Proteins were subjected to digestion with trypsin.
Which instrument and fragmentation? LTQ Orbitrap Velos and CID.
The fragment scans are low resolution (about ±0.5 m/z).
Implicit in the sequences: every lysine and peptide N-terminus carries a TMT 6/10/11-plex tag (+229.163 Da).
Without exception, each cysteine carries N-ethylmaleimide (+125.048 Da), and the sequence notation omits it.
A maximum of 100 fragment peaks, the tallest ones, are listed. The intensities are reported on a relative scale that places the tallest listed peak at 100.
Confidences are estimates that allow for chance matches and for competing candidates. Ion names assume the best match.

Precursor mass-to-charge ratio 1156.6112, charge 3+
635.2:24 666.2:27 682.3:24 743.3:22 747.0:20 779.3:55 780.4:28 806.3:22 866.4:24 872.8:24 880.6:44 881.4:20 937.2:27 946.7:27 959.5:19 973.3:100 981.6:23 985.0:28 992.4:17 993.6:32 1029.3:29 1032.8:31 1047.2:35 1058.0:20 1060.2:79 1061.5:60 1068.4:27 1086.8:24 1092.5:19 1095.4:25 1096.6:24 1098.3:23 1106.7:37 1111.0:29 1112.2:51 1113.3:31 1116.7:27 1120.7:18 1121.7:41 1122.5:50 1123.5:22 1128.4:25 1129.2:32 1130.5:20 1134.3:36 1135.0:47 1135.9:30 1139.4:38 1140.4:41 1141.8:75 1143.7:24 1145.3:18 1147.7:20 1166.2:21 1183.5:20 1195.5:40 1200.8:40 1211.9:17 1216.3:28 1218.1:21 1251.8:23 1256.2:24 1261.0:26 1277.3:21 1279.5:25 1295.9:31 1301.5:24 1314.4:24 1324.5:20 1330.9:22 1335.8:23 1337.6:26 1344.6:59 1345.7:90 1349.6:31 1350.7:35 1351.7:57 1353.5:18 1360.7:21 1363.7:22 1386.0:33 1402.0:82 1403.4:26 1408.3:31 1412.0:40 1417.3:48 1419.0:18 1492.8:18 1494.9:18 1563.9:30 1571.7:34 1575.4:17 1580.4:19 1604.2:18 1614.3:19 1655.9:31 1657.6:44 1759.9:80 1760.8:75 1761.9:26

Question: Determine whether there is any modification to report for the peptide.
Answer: Negative.

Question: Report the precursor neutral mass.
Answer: That works out to 3466.812 Da: (m/z − 1.00728) × 3.

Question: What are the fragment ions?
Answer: y5 (635.2) | y6 (992.4) | y9 (1363.7) | y10 (1492.8) | y10²⁺ (747.0) | y11 (1563.9) | y13 (1759.9) | y13²⁺ (880.6) | y16²⁺ (1060.2) | y17²⁺ (1116.7) | y19²⁺ (1200.8) | y23²⁺ (1402.0) | y24²⁺ (1494.9) | b3 (666.2) | b4 (779.3) | b5 (866.4) | b7 (1068.4) | b8 (1139.4) | b10 (1349.6) | b21²⁺ (1417.3) | b24²⁺ (1604.2) | b4 13C (780.4) | y13 13C (1760.8)

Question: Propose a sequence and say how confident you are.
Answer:
1. SYWLSTTAPLPMMPVAEEEIKPYISR	90%

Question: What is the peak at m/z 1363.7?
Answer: What appears at m/z 1363.7 is y9, namely the last 9 residues (EEIKPYISR), charge 1+.

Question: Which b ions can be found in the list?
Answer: b3, b4, b5, b7, b8, b10, b21 and b24.

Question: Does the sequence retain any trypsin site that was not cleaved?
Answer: None were missed.